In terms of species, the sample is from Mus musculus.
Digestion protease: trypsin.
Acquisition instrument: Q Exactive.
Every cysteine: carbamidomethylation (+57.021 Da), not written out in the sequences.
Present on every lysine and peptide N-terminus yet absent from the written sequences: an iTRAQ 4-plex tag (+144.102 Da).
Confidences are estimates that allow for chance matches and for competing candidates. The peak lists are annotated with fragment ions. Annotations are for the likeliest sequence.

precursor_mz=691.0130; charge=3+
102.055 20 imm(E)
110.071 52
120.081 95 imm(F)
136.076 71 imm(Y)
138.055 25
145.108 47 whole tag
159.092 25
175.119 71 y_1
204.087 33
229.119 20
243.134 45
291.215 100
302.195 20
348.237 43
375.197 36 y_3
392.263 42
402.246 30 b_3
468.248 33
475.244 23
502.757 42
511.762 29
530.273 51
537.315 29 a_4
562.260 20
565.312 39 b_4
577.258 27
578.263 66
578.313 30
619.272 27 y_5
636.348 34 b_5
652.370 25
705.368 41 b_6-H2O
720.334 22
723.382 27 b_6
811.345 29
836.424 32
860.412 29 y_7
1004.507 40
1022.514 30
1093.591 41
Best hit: SLGYASVNFQQLEDAER (prob. 0.99)
Modifications: only the fixed ones | Precursor mass error: +1.5 ppm | Share of listed intensity explained: 39% | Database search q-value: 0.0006 | Observed mass: 2070.017 Da